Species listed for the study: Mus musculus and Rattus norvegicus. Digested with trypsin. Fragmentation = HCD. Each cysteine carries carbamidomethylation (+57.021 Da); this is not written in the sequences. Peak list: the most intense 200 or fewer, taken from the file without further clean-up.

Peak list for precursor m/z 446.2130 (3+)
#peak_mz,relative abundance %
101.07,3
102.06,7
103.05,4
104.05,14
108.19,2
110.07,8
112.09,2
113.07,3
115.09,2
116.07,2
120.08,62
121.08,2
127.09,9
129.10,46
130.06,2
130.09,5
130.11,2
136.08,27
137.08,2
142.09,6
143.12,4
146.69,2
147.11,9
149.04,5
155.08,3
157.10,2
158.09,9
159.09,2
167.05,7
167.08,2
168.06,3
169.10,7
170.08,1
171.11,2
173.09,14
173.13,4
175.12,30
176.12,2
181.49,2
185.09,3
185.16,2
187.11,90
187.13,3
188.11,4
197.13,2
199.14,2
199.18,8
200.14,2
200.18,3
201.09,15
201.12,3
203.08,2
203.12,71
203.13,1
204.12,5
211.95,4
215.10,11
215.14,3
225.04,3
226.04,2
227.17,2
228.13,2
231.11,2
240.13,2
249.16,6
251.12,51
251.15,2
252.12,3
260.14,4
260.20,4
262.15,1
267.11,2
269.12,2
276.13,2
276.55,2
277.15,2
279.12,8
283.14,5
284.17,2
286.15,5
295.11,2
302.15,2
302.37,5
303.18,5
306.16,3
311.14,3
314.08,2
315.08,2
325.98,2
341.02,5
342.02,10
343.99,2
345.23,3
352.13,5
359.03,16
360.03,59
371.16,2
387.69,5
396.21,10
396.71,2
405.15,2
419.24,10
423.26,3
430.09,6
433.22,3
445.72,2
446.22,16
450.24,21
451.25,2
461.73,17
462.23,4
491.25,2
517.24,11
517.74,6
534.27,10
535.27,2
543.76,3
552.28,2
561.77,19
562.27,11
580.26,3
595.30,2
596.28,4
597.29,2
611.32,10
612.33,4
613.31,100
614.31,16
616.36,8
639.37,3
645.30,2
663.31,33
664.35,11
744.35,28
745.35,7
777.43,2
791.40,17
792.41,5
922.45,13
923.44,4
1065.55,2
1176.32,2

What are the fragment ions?
175.12 [y1 +R], 306.16 [y2 +M], 419.24 [y3 +L], 534.27 [y4 +D], 663.31 [y5 +E], 791.40 [y6 +K], 396.21 [y6++], 922.45 [y7 +M], 461.73 [y7++], 561.77 [y9++ +AE], 215.10 [b2 +DV], 158.09 [y1-NH3], 517.24 [y4-NH3], 645.30 [y5-H2O], 387.69 [y6-NH3++], 187.11 [a2], 102.06 [immonium E], 104.05 [immonium M], 112.09 [immonium R-NH3], 176.12 [y1 isotope], 188.11 [a2 isotope], 396.71 [y6++ isotope], 462.23 [y7++ isotope], 535.27 [y4 isotope], 562.27 [y9++ isotope], 792.41 [y6 isotope], 923.44 [y7 isotope]

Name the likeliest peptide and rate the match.
DVAEMKEDLMR 99%

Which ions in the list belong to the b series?
b2.

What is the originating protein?
Ankyrin-3 (Ank3, O70511, Rattus norvegicus), residues 1904 to 1914 (not unique: other genes encoding it, 1).